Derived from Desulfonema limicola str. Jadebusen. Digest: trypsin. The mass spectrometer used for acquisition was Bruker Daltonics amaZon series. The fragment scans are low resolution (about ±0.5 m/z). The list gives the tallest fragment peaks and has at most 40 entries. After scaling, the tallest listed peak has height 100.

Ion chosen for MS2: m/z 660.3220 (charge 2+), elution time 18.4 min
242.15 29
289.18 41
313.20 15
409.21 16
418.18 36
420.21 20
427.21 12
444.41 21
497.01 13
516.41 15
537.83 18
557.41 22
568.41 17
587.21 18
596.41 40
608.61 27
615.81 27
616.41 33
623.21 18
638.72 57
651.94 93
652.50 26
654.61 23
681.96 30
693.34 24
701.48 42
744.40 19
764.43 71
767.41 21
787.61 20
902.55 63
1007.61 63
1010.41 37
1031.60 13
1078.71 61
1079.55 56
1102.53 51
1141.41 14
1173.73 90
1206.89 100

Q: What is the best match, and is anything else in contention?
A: IKANEAC[+57.0215]DEAAK - 0.99

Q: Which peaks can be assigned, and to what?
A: {"y3": 289.18, "y4": 418.18, "y6": 693.34, "y7": 764.43, "y9": 1007.61, "y10": 1078.71, "y11": 1206.89, "b2": 242.15, "b3": 313.20, "b4": 427.21, "b7": 787.61, "b8": 902.55, "b9": 1031.60, "b10": 1102.53, "b11": 1173.73, "b4-18": 409.21, "y5-17 or b9^2+": 516.41}